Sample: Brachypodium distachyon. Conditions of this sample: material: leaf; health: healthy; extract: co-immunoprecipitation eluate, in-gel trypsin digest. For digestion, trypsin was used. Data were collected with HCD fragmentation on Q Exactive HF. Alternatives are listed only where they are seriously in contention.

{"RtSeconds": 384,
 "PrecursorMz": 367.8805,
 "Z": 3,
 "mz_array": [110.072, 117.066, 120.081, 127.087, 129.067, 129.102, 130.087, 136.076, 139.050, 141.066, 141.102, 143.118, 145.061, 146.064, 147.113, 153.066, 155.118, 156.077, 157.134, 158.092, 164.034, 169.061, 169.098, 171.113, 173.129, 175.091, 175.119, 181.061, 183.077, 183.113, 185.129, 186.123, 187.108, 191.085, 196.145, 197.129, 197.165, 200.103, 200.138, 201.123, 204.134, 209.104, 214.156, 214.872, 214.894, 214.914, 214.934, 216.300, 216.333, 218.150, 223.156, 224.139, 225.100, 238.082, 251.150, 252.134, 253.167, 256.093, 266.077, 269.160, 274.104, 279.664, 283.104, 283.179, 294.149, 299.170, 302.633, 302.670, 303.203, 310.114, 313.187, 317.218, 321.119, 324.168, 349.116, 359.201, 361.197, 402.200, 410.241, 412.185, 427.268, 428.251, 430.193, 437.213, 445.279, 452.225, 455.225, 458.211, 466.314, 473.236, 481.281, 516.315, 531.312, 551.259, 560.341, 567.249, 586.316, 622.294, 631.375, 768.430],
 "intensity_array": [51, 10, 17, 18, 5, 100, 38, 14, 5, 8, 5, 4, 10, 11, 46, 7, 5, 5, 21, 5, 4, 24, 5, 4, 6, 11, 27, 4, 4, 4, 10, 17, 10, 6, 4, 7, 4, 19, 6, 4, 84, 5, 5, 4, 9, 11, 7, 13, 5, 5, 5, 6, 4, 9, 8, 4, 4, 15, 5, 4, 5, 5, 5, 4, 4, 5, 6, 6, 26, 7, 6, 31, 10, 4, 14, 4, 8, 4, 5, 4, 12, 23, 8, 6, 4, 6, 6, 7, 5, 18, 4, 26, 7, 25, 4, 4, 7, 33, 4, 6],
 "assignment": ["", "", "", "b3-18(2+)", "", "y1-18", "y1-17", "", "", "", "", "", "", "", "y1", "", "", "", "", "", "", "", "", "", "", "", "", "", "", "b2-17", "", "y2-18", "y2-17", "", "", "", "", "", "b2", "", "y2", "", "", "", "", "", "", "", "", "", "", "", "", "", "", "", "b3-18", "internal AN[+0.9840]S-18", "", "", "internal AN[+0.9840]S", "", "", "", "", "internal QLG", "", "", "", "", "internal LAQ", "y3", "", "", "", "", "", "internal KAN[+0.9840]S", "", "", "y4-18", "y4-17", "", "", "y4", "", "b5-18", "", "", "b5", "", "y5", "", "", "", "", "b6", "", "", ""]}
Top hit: AKAN[+0.9840]SLAQLGK 0.95
PTMs: deamidation on N4
Formula: C47H84N14O16
Explained intensity: 42%
Cleavages seen: 7 of 10
Protein match: Fructose-bisphosphate aldolase (LOC100836194, I1IN47)
Species: Brachypodium distachyon
Order not shown by the fragments: A1-K2, A3-S5